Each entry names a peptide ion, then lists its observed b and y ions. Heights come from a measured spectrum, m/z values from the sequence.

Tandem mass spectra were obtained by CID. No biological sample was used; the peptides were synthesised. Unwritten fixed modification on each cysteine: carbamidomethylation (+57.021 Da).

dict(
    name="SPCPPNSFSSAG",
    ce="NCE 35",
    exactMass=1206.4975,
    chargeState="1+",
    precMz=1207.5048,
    mz_array=np.array([863.389, 1023.420, 1132.473, 887.372, 974.404, 1061.436, 766.337, 1120.473, 653.271]),
    intensity_array=np.array([100, 22, 14, 8, 6, 6, 5, 3, 2]),
    label=["y(9)", "y(10)", "b(11)", "b(8)", "b(9)", "b(10)", "y(8)", "y(11)", "b(6)"]
)

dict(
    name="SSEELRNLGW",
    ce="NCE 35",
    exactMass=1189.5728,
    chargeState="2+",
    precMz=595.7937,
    mz_array=np.array([986.490, 929.469, 205.097, 493.749, 262.119, 645.347, 887.473, 702.342, 758.431, 508.762, 546.241, 816.385, 489.246, 304.114, 375.203, 433.157, 465.238, 552.278, 444.240, 1016.516, 175.071, 351.674]),
    intensity_array=np.array([100, 74, 56, 55, 48, 22, 19, 18, 15, 13, 12, 11, 10, 8, 8, 6, 6, 6, 4, 4, 1, 1]),
    label=["b(9)", "b(8)", "y(1)", "b(9)(2+)", "y(2)", "y(5)", "y(7)", "b(6)", "y(6)", "y(8)(2+)", "b(5)", "b(7)", "y(4)", "b(3)", "y(3)", "b(4)", "b(8)(2+)", "y(9)(2+)", "y(7)(2+)", "y(8)", "b(2)", "b(6)(2+)"]
)

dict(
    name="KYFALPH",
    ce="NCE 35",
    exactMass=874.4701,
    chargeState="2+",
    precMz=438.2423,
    mz_array=np.array([747.382, 253.130, 584.319, 623.355, 156.077, 720.408, 292.166, 366.214, 510.271, 374.195, 292.663]),
    intensity_array=np.array([100, 80, 75, 42, 23, 23, 16, 9, 5, 3, 2]),
    label=["y(6)", "y(2)", "y(5)", "b(5)", "y(1)", "b(6)", "b(2)", "y(3)", "b(4)", "y(6)(2+)", "y(5)(2+)"]
)

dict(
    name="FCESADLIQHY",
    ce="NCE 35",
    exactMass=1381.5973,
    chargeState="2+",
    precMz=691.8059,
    mz_array=np.array([1075.505, 946.463, 560.283, 308.106, 673.367, 788.394, 601.269, 859.431, 437.149, 618.272, 430.219, 823.329, 936.413, 447.199, 319.140, 524.181, 595.218, 710.245, 1064.472, 1235.536, 1201.531]),
    intensity_array=np.array([100, 63, 55, 49, 48, 41, 31, 26, 24, 24, 19, 19, 19, 18, 17, 12, 12, 12, 7, 2, 1]),
    label=["y(9)", "y(8)", "y(4)", "b(2)", "y(5)", "y(6)", "b(10)(2+)", "y(7)", "b(3)", "y(10)(2+)", "y(7)(2+)", "b(7)", "b(8)", "y(3)", "y(2)", "b(4)", "b(5)", "b(6)", "b(9)", "y(10)", "b(10)"]
)

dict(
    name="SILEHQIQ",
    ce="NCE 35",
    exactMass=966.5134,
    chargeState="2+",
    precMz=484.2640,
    mz_array=np.array([821.452, 767.405, 384.206, 201.123, 147.076, 654.321, 411.229, 525.278, 708.367, 260.160, 314.207, 443.250, 440.748, 388.219, 580.309]),
    intensity_array=np.array([100, 68, 35, 22, 19, 16, 10, 9, 7, 6, 6, 6, 4, 3, 3]),
    label=["b(7)", "y(6)", "y(6)(2+)", "b(2)", "y(1)", "y(5)", "b(7)(2+)", "y(4)", "b(6)", "y(2)", "b(3)", "b(4)", "y(7)(2+)", "y(3)", "b(5)"]
)

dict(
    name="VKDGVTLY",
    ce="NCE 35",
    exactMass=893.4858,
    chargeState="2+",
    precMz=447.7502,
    mz_array=np.array([713.419, 182.081, 499.287, 667.330, 396.213, 228.171, 600.335, 295.165, 343.198, 795.425, 357.213, 400.219, 552.303, 200.613, 495.281]),
    intensity_array=np.array([100, 57, 36, 27, 22, 19, 19, 16, 13, 9, 8, 3, 3, 2, 1]),
    label=["b(7)", "y(1)", "b(5)", "y(6)", "y(3)", "b(2)", "b(6)", "y(2)", "b(3)", "y(7)", "b(7)(2+)", "b(4)", "y(5)", "b(4)(2+)", "y(4)"]
)

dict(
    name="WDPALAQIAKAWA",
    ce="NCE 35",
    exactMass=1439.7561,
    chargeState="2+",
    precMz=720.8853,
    mz_array=np.array([654.325, 676.362, 570.332, 1165.636, 1139.657, 583.287, 966.504, 475.266, 858.483, 895.467, 1094.599, 546.303, 782.383, 787.446, 276.134, 659.388, 1042.604, 547.803, 302.114, 347.171, 627.846, 971.567, 470.203, 486.287, 521.806]),
    intensity_array=np.array([100, 49, 38, 37, 21, 20, 12, 11, 9, 8, 8, 6, 6, 6, 5, 5, 5, 4, 3, 3, 3, 3, 2, 1, 1]),
    label=["b(6)", "b(12)(2+)", "y(11)(2+)", "b(11)", "y(11)", "b(5)", "b(9)", "y(4)", "y(8)", "b(8)", "b(10)", "y(5)", "b(7)", "y(7)", "y(2)", "y(6)", "y(10)", "b(10)(2+)", "b(2)", "y(3)", "y(12)(2+)", "y(9)", "b(4)", "y(9)(2+)", "y(10)(2+)"]
)

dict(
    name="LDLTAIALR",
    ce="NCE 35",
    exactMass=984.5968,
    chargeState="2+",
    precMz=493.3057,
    mz_array=np.array([543.361, 472.324, 644.409, 757.493, 359.240, 514.287, 443.250, 229.118, 627.371, 288.203, 342.202, 379.250, 698.408, 811.492, 872.520, 175.119, 436.764]),
    intensity_array=np.array([100, 89, 79, 79, 58, 36, 31, 29, 27, 26, 20, 18, 18, 10, 10, 6, 2]),
    label=["y(5)", "y(4)", "y(6)", "y(7)", "y(3)", "b(5)", "b(4)", "b(2)", "b(6)", "y(2)", "b(3)", "y(7)(2+)", "b(7)", "b(8)", "y(8)", "y(1)", "y(8)(2+)"]
)

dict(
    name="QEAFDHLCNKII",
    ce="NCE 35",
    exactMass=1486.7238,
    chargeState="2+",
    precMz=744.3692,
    mz_array=np.array([678.822, 622.280, 680.340, 897.497, 615.819, 647.354, 728.300, 591.241, 1012.524, 245.186, 558.232, 580.300, 760.439, 841.384, 1115.458, 1230.630]),
    intensity_array=np.array([100, 32, 14, 14, 11, 11, 11, 7, 7, 4, 4, 4, 4, 4, 4, 4]),
    label=["b(11)(2+)", "b(10)(2+)", "y(11)(2+)", "y(7)", "y(10)(2+)", "y(5)", "b(6)", "b(5)", "y(8)", "y(2)", "b(9)(2+)", "y(9)(2+)", "y(6)", "b(7)", "b(9)", "y(10)"]
)

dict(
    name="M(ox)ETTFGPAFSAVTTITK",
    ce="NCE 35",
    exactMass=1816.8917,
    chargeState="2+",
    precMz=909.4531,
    mz_array=np.array([1192.657, 1135.636, 1339.726, 820.477, 563.340, 1440.773, 967.546, 378.133, 626.249, 683.271, 1255.566, 771.414, 998.429, 462.292, 662.408, 733.445, 1541.821, 851.360, 479.181, 277.085, 361.245, 835.935, 1356.614, 1570.746, 519.795, 596.832, 670.366, 720.890, 780.323, 1038.583, 1085.461, 1156.498, 1457.662, 1671.793, 484.277, 568.322]),
    intensity_array=np.array([100, 64, 28, 24, 15, 15, 14, 9, 9, 9, 8, 7, 7, 6, 6, 6, 6, 5, 4, 3, 3, 3, 3, 3, 2, 2, 2, 2, 2, 2, 2, 2, 2, 2, 1, 1]),
    label=["y(12)", "y(11)", "y(13)", "y(8)", "y(5)", "y(14)", "y(9)", "b(3)", "b(5)", "b(6)", "b(12)", "y(15)(2+)", "b(9)", "y(4)", "y(6)", "y(7)", "y(15)", "b(8)", "b(4)", "b(2)", "y(3)", "y(16)(2+)", "b(13)", "b(15)", "y(10)(2+)", "y(12)(2+)", "y(13)(2+)", "y(14)(2+)", "b(7)", "y(10)", "b(10)", "b(11)", "b(14)", "b(16)", "y(9)(2+)", "y(11)(2+)"]
)

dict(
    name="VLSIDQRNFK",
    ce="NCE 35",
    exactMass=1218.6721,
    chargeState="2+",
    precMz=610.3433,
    mz_array=np.array([504.267, 692.384, 1007.527, 560.809, 807.411, 528.303, 1073.574, 564.325, 213.160, 920.495, 926.505, 300.192, 460.751, 346.696, 294.181, 404.209, 408.224, 537.291, 812.462, 463.756]),
    intensity_array=np.array([100, 57, 40, 38, 30, 21, 15, 13, 11, 11, 11, 9, 9, 6, 4, 4, 4, 4, 4, 2]),
    label=["y(8)(2+)", "y(5)", "y(8)", "y(9)(2+)", "y(6)", "b(5)", "b(9)", "y(4)", "b(2)", "y(7)", "b(8)", "b(3)", "y(7)(2+)", "y(5)(2+)", "y(2)", "y(6)(2+)", "y(3)", "b(9)(2+)", "b(7)", "b(8)(2+)"]
)

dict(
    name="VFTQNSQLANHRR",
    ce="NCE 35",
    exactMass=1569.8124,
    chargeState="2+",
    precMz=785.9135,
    mz_array=np.array([1396.708, 662.845, 548.292, 736.379, 653.359, 468.279, 590.293, 698.858, 612.321, 491.270, 582.322, 1223.635, 1240.607, 766.443, 989.505, 1103.548, 620.807, 677.325, 918.468, 247.144, 348.192, 447.754, 383.725, 476.250, 981.534, 1095.577, 1324.683]),
    intensity_array=np.array([100, 35, 33, 29, 25, 24, 24, 24, 20, 18, 14, 14, 12, 10, 10, 10, 8, 8, 8, 6, 6, 6, 4, 4, 4, 2, 2]),
    label=["b(12)", "y(11)(2+)", "y(9)(2+)", "y(12)(2+)", "y(5)", "y(3)", "b(5)", "b(12)(2+)", "y(10)(2+)", "y(8)(2+)", "y(4)", "y(10)", "b(11)", "y(6)", "b(9)", "b(10)", "b(11)(2+)", "b(6)", "b(8)", "b(2)", "b(3)", "y(7)(2+)", "y(6)(2+)", "b(4)", "y(8)", "y(9)", "y(11)"]
)

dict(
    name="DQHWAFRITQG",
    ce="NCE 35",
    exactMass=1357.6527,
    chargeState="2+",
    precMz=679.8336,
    mz_array=np.array([558.291, 792.436, 642.318, 978.516, 721.399, 622.320, 567.231, 574.331, 381.152, 1054.522, 638.268, 578.288, 1155.569, 785.337, 941.438, 1115.574, 305.146, 396.722, 489.761, 527.765, 244.093, 287.669, 471.222, 204.098, 418.230]),
    intensity_array=np.array([100, 60, 53, 51, 27, 25, 24, 21, 19, 18, 16, 15, 12, 11, 8, 8, 4, 3, 3, 3, 2, 2, 2, 1, 1]),
    label=["y(9)(2+)", "y(7)", "b(10)(2+)", "y(8)", "y(6)", "y(10)(2+)", "b(4)", "y(5)", "b(3)", "b(8)", "b(5)", "b(9)(2+)", "b(9)", "b(6)", "b(7)", "y(9)", "y(3)", "y(7)(2+)", "y(8)(2+)", "b(8)(2+)", "b(2)", "y(5)(2+)", "b(7)(2+)", "y(2)", "y(4)"]
)